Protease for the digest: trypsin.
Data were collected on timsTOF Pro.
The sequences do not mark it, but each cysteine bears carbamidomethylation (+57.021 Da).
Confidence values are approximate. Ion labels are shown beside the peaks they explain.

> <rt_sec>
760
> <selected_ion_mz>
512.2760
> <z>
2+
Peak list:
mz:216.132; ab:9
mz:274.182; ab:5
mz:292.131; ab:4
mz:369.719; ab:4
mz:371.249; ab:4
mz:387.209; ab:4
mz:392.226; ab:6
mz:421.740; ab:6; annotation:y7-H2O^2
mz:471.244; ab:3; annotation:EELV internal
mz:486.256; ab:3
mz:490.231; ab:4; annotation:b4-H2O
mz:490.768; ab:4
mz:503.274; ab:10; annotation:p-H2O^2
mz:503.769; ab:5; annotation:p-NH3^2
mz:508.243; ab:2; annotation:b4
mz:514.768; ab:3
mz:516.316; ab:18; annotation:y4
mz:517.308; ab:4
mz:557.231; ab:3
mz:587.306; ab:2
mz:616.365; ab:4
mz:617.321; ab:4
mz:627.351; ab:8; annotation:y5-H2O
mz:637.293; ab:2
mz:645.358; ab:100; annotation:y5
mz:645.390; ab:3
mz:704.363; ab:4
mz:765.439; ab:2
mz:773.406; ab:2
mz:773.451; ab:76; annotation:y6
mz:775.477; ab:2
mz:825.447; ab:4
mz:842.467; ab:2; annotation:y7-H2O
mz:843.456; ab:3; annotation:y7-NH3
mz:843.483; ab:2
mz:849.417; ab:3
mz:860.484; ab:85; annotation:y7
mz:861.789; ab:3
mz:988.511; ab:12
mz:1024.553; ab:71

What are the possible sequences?
YSKEELVR [almost certain, 99%]

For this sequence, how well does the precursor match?
Computed m/z 512.2771, giving -2.2 ppm error.

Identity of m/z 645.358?
m/z 645.358 is labelled y5, which refers to the last 5 residues (EELVR), charge 1+.

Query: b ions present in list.
b4.

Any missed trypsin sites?
n = 1; after K3.